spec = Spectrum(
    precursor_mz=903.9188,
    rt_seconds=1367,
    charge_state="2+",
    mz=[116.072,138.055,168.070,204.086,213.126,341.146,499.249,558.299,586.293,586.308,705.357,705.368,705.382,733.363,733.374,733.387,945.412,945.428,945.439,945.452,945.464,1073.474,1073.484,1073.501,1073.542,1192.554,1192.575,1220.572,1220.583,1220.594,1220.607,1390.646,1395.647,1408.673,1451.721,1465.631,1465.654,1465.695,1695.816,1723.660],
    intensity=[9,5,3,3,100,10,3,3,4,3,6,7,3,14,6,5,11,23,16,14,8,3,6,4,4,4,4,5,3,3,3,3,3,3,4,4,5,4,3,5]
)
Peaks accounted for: 116.07 = y_1+, 213.13 = y_2+, 586.29 = b_5+, 733.36 = b_6+, 945.44 = b_8+, 1073.50 = b_9+, 1220.57 = b_10+, 1408.67 = b_12+, 1465.65 = b_13+, 1390.65 = b_12-H2O+, 558.30 = a_5+, 705.37 = a_6+, 1192.58 = a_10+, 341.15 = internal PDQ
First choice: DLNRSFPDQFSTGEPP
Reliability: 0.99
PTMs: none | Elemental formula: C79H115N21O28 | Precursor mass error: +0.6 ppm | Explained intensity: 57% | Bond coverage: 9 of 15 | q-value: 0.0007 | From protein: Carboxypeptidase D (CPD, O75976) | Organism: Homo sapiens | Observed mass: 1805.823 Da | Residues whose order the peaks leave open: D1-S5, P7-D8, S11-T12

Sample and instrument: Source organism: Homo sapiens. Sample conditions: run type: fraction series; strain: IHW09084; material: HLA-homozygous B lymphoblastoid cells; medium: RPMI with 15% fetal bovine serum and sodium pyruvate; extract: HLA-DQ-bound peptides (SPVL3 antibody affinity eluate); fraction: RP-HPLC fraction 21. These peptides were analyzed without prior protease digestion. Instrument used: TripleTOF 5600.